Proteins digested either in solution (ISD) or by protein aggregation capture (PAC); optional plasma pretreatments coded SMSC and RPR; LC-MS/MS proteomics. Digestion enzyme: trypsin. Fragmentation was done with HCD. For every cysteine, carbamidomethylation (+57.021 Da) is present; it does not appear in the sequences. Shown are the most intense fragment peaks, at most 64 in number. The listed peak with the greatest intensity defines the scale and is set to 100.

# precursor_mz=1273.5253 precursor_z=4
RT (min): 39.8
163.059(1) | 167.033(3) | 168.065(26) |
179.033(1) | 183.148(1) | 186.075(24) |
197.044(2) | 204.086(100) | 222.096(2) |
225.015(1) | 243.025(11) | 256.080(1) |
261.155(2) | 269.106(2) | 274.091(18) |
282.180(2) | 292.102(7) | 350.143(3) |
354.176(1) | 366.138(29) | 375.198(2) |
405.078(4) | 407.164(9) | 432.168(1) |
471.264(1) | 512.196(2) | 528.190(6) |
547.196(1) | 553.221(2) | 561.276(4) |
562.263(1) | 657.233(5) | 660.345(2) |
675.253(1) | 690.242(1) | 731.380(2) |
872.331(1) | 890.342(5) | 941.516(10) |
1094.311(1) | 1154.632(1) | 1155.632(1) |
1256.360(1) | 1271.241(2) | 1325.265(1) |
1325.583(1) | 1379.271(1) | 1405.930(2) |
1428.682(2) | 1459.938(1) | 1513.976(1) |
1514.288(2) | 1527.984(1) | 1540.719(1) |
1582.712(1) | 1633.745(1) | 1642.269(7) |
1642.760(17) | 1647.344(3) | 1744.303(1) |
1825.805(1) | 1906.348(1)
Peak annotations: 261.155 y3 | 375.198 y4 | 561.276 y5 | 660.345 y6 | 731.380 y7 | 941.516 y9 | 471.264 y9²⁺ | 1154.632 y11 | 269.106 b2 | 432.168 b3 | 547.196 b4 | 675.253 b5 | 890.342 b7 | 872.331 b7-H2O | 168.065 HexNAc-2H2O | 186.075 HexNAc-H2O | 204.086 HexNAc | 366.138 HexHexNAc | 512.196 HexHexNAcFuc | 528.190 Hex2HexNAc | 1540.719 Y0²⁺ | 1642.269 Y1²⁺ | 282.180 int PIA | 1155.632 y11+i | 1642.760 Y1²⁺+i
Candidate: MHYDQSQPPYYNVTAMNVPIAVWNGGK carrying about 2011 Da of N-glycan of unsettled composition
Estimated confidence: 90%
Measured neutral mass: 5090.072 Da